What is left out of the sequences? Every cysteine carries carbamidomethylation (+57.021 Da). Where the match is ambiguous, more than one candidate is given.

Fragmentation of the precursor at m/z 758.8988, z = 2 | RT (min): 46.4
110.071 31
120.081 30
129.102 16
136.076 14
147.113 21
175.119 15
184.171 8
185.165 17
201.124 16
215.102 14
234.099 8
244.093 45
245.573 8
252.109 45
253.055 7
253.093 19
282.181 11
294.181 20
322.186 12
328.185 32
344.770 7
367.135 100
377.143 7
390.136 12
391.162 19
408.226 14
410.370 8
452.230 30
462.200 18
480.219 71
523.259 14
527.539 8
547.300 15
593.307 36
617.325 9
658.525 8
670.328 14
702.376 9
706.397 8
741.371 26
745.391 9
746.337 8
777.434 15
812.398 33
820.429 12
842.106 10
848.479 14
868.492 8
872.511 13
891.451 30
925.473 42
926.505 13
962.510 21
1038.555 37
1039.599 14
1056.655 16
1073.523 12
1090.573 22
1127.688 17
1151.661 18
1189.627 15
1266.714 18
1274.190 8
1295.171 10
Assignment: (+42.01)-GHEIILAAFDNFK (highly likely, 90%)
Precursor error: +7.2 ppm; Share of listed intensity explained: 26%; Cleavages seen: 10 of 12; Source protein: Formin-like protein 3 (FMNL3, Q8IVF7); Position in protein: 282-294; Order not fixed by the main ion series: G1-E3
Peak labels: 147.113 y1 | 294.181 y2 | 408.226 y3 | 523.259 y4 | 670.328 y5 | 741.371 y6 | 812.398 y7 | 925.473 y8 | 1038.555 y9 | 1151.661 y10 | 129.102 y1-H2O | 110.071 immonium H | 120.081 immonium F

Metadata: Sample from Homo sapiens. Fragmentation technique: HCD.